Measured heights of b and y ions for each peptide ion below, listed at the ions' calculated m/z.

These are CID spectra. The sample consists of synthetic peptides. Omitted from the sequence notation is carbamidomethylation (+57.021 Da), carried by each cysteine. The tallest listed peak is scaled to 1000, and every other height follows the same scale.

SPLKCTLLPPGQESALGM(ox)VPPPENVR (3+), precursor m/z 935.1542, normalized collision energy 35
356.193 (Intensität 10) (y6(2+))
388.230 (Intensität 10) (y3)
404.719 (Intensität 70) (y7(2+))
614.326 (Intensität 30) (y5)
711.378 (Intensität 80) (y6)
754.893 (Intensität 10) (b14(2+))
790.411 (Intensität 20) (b15(2+))
800.433 (Intensität 40) (b7)
808.431 (Intensität 1000) (y7)
820.409 (Intensität 10) (y15(2+))
846.953 (Intensität 50) (b16(2+))
875.464 (Intensität 20) (b17(2+))
897.446 (Intensität 40) (y17(2+))
907.500 (Intensität 100) (y8)
913.518 (Intensität 810) (b8)
945.973 (Intensität 370) (y18(2+))
948.982 (Intensität 20) (b18(2+))
998.516 (Intensität 390) (b19(2+))
1002.515 (Intensität 50) (y19(2+))
1010.570 (Intensität 30) (b9)
1047.042 (Intensität 10) (b20(2+))
1054.535 (Intensität 30) (y9)
1111.556 (Intensität 120) (y10)
1208.616 (Intensität 20) (b23(2+))
1224.641 (Intensität 30) (y11)
1382.710 (Intensität 20) (y13)
1996.024 (Intensität 20) (b19)

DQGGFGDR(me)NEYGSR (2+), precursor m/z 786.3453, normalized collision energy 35
244.093 (Intensität 30) (b2)
448.223 (Intensität 190) (y7(2+))
482.236 (Intensität 100) (y4)
611.278 (Intensität 10) (y5)
636.292 (Intensität 20) (y11(2+))
664.803 (Intensität 40) (y12(2+))
677.253 (Intensität 20) (b7)
699.289 (Intensität 70) (b13(2+))
725.321 (Intensität 40) (y6)
728.832 (Intensität 1000) (y13(2+))
847.369 (Intensität 10) (b8)
895.438 (Intensität 30) (y7)
1090.455 (Intensität 70) (b10)
1253.518 (Intensität 10) (b11)
1310.540 (Intensität 20) (b12)
1328.598 (Intensität 30) (y12)
1397.572 (Intensität 20) (b13)

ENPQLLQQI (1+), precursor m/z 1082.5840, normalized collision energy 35
388.219 (Intensität 50) (y3)
469.204 (Intensität 20) (b4)
501.303 (Intensität 50) (y4)
582.288 (Intensität 160) (b5)
614.387 (Intensität 90) (y5)
695.372 (Intensität 600) (b6)
823.431 (Intensität 550) (b7)
839.499 (Intensität 1000) (y7)
951.489 (Intensität 930) (b8)
953.541 (Intensität 10) (y8)

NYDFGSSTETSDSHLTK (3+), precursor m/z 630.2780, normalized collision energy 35
249.655 (Intensität 90) (y4(2+))
278.114 (Intensität 70) (b2)
393.140 (Intensität 50) (b3)
444.725 (Intensität 10) (y8(2+))
498.303 (Intensität 10) (y4)
509.246 (Intensität 20) (y9(2+))
540.209 (Intensität 40) (b4)
559.770 (Intensität 10) (y10(2+))
585.336 (Intensität 10) (y5)
597.230 (Intensität 20) (b5)
603.286 (Intensität 70) (y11(2+))
646.802 (Intensität 30) (y12(2+))
675.313 (Intensität 240) (y13(2+))
700.362 (Intensität 10) (y6)
748.847 (Intensität 340) (y14(2+))
787.394 (Intensität 20) (y7)
806.360 (Intensität 1000) (y15(2+))
887.892 (Intensität 40) (y16(2+))
888.442 (Intensität 40) (y8)
1017.485 (Intensität 10) (y9)

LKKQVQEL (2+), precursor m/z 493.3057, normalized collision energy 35
242.186 (Intensität 270) (b2)
261.145 (Intensität 60) (y2)
299.208 (Intensität 30) (b5(2+))
363.237 (Intensität 60) (b6(2+))
370.281 (Intensität 80) (b3)
372.716 (Intensität 20) (y6(2+))
389.203 (Intensität 110) (y3)
427.758 (Intensität 730) (b7(2+))
436.764 (Intensität 1000) (y7(2+))
498.340 (Intensität 30) (b4)
597.408 (Intensität 310) (b5)
616.330 (Intensität 70) (y5)
725.467 (Intensität 410) (b6)
744.425 (Intensität 880) (y6)
854.509 (Intensität 50) (b7)
872.520 (Intensität 60) (y7)

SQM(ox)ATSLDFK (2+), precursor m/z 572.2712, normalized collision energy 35
216.098 (Intensität 330) (b2)
294.181 (Intensität 270) (y2)
363.133 (Intensität 130) (b3)
409.208 (Intensität 160) (y3)
434.170 (Intensität 110) (b4)
464.726 (Intensität 60) (y8(2+))
522.292 (Intensität 100) (y4)
528.755 (Intensität 40) (y9(2+))
535.218 (Intensität 90) (b5)
609.324 (Intensität 230) (y5)
622.250 (Intensität 20) (b6)
710.372 (Intensität 330) (y6)
735.334 (Intensität 50) (b7)
781.409 (Intensität 510) (y7)
850.361 (Intensität 180) (b8)
928.444 (Intensität 1000) (y8)
997.430 (Intensität 60) (b9)

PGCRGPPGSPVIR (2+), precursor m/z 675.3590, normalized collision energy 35
288.203 (Intensität 73) (y2)
314.692 (Intensität 24) (y6(2+))
315.112 (Intensität 122) (b3)
387.271 (Intensität 24) (y3)
390.185 (Intensität 49) (b8(2+))
411.745 (Intensität 49) (y8(2+))
433.701 (Intensität 98) (b9(2+))
440.256 (Intensität 24) (y9(2+))
471.213 (Intensität 415) (b4)
482.227 (Intensität 146) (b10(2+))
484.324 (Intensität 171) (y4)
518.307 (Intensität 244) (y10(2+))
528.235 (Intensität 293) (b5)
531.761 (Intensität 219) (b11(2+))
571.356 (Intensität 98) (y5)
588.303 (Intensität 171) (b12(2+))
598.322 (Intensität 122) (y11(2+))
625.287 (Intensität 98) (b6)
626.833 (Intensität 268) (y12(2+))
628.378 (Intensität 122) (y6)
722.340 (Intensität 122) (b7)
725.430 (Intensität 73) (y7)
779.362 (Intensität 73) (b8)
822.483 (Intensität 512) (y8)
866.394 (Intensität 146) (b9)
879.505 (Intensität 1000) (y9)
1035.606 (Intensität 49) (y10)
1062.515 (Intensität 171) (b11)
1175.599 (Intensität 390) (b12)
1252.658 (Intensität 24) (y12)

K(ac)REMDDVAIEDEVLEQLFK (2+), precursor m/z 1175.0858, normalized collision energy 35
407.265 (Intensität 30) (y3)
456.257 (Intensität 50) (b3)
535.324 (Intensität 90) (y4)
550.774 (Intensität 20) (b9(2+))
560.798 (Intensität 20) (y9(2+))
587.297 (Intensität 40) (b4)
615.295 (Intensität 30) (b10(2+))
625.319 (Intensität 10) (y10(2+))
664.366 (Intensität 110) (y5)
672.809 (Intensität 30) (b11(2+))
681.861 (Intensität 20) (y11(2+))
702.324 (Intensität 560) (b5)
717.380 (Intensität 20) (y12(2+))
737.330 (Intensität 60) (b12(2+))
766.914 (Intensität 20) (y13(2+))
777.451 (Intensität 190) (y6)
786.864 (Intensität 70) (b13(2+))
817.351 (Intensität 1000) (b6)
824.427 (Intensität 10) (y14(2+))
843.406 (Intensität 30) (b14(2+))
876.519 (Intensität 110) (y7)
881.941 (Intensität 30) (y15(2+))
907.927 (Intensität 60) (b15(2+))
916.419 (Intensität 250) (b7)
947.461 (Intensität 20) (y16(2+))
971.957 (Intensität 80) (b16(2+))
987.456 (Intensität 360) (b8)
1005.562 (Intensität 390) (y8)
1011.982 (Intensität 40) (y17(2+))
1028.499 (Intensität 250) (b17(2+))
1090.033 (Intensität 100) (y18(2+))
1100.541 (Intensität 460) (b9)
1120.589 (Intensität 200) (y9)
1229.583 (Intensität 240) (b10)
1249.631 (Intensität 200) (y10)
1344.610 (Intensität 500) (b11)
1362.715 (Intensität 90) (y11)
1433.752 (Intensität 140) (y12)
1473.653 (Intensität 200) (b12)
1532.821 (Intensität 560) (y13)
1572.721 (Intensität 230) (b13)
1647.848 (Intensität 370) (y14)
1685.805 (Intensität 160) (b14)
1762.875 (Intensität 10) (y15)
1814.848 (Intensität 300) (b15)
1893.915 (Intensität 10) (y16)
1942.906 (Intensität 90) (b16)

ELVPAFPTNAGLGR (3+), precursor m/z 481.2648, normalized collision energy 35
243.134 (Intensität 125) (b2)
342.202 (Intensität 250) (b3)
466.751 (Intensität 42) (y9(2+))
550.796 (Intensität 1000) (y11(2+))
600.330 (Intensität 125) (y12(2+))
657.361 (Intensität 42) (b6)

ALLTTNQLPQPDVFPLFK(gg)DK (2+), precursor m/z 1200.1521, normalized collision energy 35
504.278 (Intensität 50) (y3)
651.346 (Intensität 50) (y4)
724.383 (Intensität 50) (y11(2+))
742.409 (Intensität 50) (b7)
764.430 (Intensität 10) (y5)
772.909 (Intensität 10) (y12(2+))
855.493 (Intensität 130) (b8)
861.483 (Intensität 310) (y6)
950.502 (Intensität 20) (y15(2+))
1008.551 (Intensität 160) (y7)
1051.549 (Intensität 40) (y17(2+))
1069.586 (Intensität 20) (b18(2+))
1080.605 (Intensität 50) (b10)
1107.620 (Intensität 90) (y8)
1127.099 (Intensität 20) (b19(2+))
1292.684 (Intensität 10) (b12)
1319.699 (Intensität 320) (y10)
1391.753 (Intensität 40) (b13)
1447.758 (Intensität 10) (y11)
1538.821 (Intensität 50) (b14)
1544.811 (Intensität 1000) (y12)
1657.895 (Intensität 110) (y13)
1896.027 (Intensität 10) (b17)
1899.996 (Intensität 20) (y15)

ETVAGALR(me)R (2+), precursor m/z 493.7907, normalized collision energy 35
175.119 (Intensität 270) (y1)
231.098 (Intensität 40) (b2)
293.693 (Intensität 170) (y5(2+))
329.211 (Intensität 100) (y6(2+))
330.166 (Intensität 60) (b3)
345.236 (Intensität 40) (y2)
378.746 (Intensität 170) (y7(2+))
401.203 (Intensität 30) (b4)
429.269 (Intensität 1000) (y8(2+))
458.320 (Intensität 70) (y3)
529.357 (Intensität 40) (y4)
586.378 (Intensität 100) (y5)
642.346 (Intensität 20) (b7)
657.415 (Intensität 110) (y6)
756.484 (Intensität 40) (y7)
812.462 (Intensität 370) (b8)

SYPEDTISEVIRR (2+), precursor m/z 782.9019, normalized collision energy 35
331.220 (Intensität 20) (y2)
380.227 (Intensität 20) (y6(2+))
436.769 (Intensität 20) (y7(2+))
444.304 (Intensität 30) (y3)
487.293 (Intensität 1000) (y8(2+))
543.373 (Intensität 90) (y4)
544.807 (Intensität 320) (y9(2+))
592.225 (Intensität 20) (b5)
609.328 (Intensität 20) (y10(2+))
657.854 (Intensität 730) (y11(2+))
672.415 (Intensität 40) (y5)
693.273 (Intensität 20) (b6)
739.386 (Intensität 140) (y12(2+))
759.447 (Intensität 110) (y6)
872.531 (Intensität 40) (y7)
973.579 (Intensität 60) (y8)
1088.606 (Intensität 20) (y9)
1121.500 (Intensität 20) (b10)
1314.701 (Intensität 20) (y11)
1390.685 (Intensität 140) (b12)

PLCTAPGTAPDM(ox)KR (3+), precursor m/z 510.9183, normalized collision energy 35
175.119 (Intensität 10) (y1)
211.144 (Intensität 90) (b2)
225.628 (Intensität 10) (y3(2+))
331.668 (Intensität 230) (y5(2+))
367.187 (Intensität 60) (y6(2+))
371.175 (Intensität 80) (b3)
417.711 (Intensität 20) (y7(2+))
446.221 (Intensität 10) (y8(2+))
450.249 (Intensität 30) (y3)
472.222 (Intensität 30) (b4)
494.748 (Intensität 220) (y9(2+))
530.266 (Intensität 60) (y10(2+))
543.260 (Intensität 90) (b5)
565.276 (Intensität 20) (y4)
580.790 (Intensität 210) (y11(2+))
660.805 (Intensität 1000) (y12(2+))
662.329 (Intensität 550) (y5)
697.334 (Intensität 20) (b7)
717.347 (Intensität 170) (y13(2+))
733.366 (Intensität 40) (y6)
798.381 (Intensität 30) (b8)
834.414 (Intensität 10) (y7)
869.419 (Intensität 30) (b9)
988.488 (Intensität 40) (y9)